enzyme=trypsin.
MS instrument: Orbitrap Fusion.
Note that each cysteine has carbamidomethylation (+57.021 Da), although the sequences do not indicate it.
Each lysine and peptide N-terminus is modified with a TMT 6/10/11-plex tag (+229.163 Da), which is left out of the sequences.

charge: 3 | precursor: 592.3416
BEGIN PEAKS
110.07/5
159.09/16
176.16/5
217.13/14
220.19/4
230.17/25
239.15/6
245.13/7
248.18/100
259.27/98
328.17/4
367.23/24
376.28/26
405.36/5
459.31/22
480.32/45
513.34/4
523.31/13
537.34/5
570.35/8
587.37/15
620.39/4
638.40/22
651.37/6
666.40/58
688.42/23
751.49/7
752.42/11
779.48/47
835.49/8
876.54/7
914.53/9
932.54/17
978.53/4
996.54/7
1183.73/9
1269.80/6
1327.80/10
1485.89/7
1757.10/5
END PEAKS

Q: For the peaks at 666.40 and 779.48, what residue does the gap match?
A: The gap amounts to 113.08; the matching residue is leucine or isoleucine (L/I) at residue mass 113.08.

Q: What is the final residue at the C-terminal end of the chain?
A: Lysine, written K.

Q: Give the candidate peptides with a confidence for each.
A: HLWLPFTQM(+15.99)K
ID confidence: firm, 99%

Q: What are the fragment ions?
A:
376.28	y1+
523.31	y2+
651.37	y3+
752.42	y4+
996.54	y6+
367.23	b1+
480.32	b2+
666.40	b3+
779.48	b4+
459.31	y2-CH4SO+
587.37	y3-CH4SO+
688.42	y4-CH4SO+
835.49	y5-CH4SO+
932.54	y6-CH4SO+
978.53	y6-H2O+
638.40	a3+
751.49	a4+
217.13	PF-CO internal
245.13	PF internal
110.07	imm. H
159.09	imm. W
230.17	cleaved tag

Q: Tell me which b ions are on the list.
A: b1, b2, b3 and b4.

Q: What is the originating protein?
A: L-Lysine--8-amino-7-oxononanoate transaminase (bioK, P53555), residues 12 to 21.